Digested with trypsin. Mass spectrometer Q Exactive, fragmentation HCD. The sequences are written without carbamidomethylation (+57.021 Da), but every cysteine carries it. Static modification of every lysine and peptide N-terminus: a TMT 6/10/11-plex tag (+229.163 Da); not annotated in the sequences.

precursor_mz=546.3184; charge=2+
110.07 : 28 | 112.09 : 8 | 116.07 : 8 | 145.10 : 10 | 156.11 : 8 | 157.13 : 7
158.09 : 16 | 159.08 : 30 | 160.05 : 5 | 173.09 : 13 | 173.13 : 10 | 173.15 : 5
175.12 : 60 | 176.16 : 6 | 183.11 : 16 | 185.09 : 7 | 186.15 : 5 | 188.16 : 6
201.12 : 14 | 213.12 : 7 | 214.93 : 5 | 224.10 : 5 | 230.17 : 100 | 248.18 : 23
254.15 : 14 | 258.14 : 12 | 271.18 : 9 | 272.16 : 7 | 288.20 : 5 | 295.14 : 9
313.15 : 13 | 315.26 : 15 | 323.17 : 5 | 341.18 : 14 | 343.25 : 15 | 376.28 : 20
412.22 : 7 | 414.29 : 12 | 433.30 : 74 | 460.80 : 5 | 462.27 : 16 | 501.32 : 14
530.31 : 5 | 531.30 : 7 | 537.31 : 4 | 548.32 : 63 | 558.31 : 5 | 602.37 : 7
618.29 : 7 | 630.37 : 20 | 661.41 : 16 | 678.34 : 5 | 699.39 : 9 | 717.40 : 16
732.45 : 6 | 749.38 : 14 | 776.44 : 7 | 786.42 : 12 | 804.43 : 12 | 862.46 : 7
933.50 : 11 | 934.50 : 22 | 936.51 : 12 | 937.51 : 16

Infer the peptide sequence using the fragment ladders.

The neutral mass of the precursor (m/z 546.3184, 2+) is 1090.622 Da.

Starting from water plus a proton (19.018), the y series reads from the C-terminus:
y1 175.12: +156.10 = R
y2 288.20: +113.08 = L/I
y4 462.27: +174.07 = a gap consistent with S + S
y6 678.34: +216.07 = maybe D + T, or E + S; order not shown
y7 749.38: +71.04 = A
Last y -> MH+ (whole peptide): 342.25 = L/I with the terminal +229.16

The b series is read from the N-terminus and starts from a proton (1.007):
b1 343.25: +342.24 = L/I with the terminal +229.16
b2 414.29: +71.04 = A
b3 501.32: +87.03 = S
b4 630.37: +129.05 = E
b5 717.40: +87.03 = S
b6 804.43: +87.03 = S
Between the last b ion and the whole peptide (MH+ - H2O): 269.19 = maybe L/I + R; order not shown

Matched to IASESSLR, 1090.619 Da calc. The steps do not tell L from I, so the letters chosen there are not shown by the ladders.

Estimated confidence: 0.99
Peak labels:
m/z 230.17: whole tag
m/z 175.12: y1
m/z 630.37: b4
m/z 717.40: b5
m/z 462.27: y4
m/z 158.09: y1-NH3
m/z 343.25: b1
m/z 315.26: a1
m/z 501.32: b3
m/z 749.38: y7
m/z 804.43: b6
m/z 786.42: b6-H2O
m/z 414.29: b2
m/z 271.18: y2-NH3
m/z 699.39: b5-H2O
m/z 112.09: imm(R-NH3)
m/z 776.44: a6
m/z 602.37: a4
m/z 678.34: y6
m/z 288.20: y2
m/z 537.31: precursor-H2O^2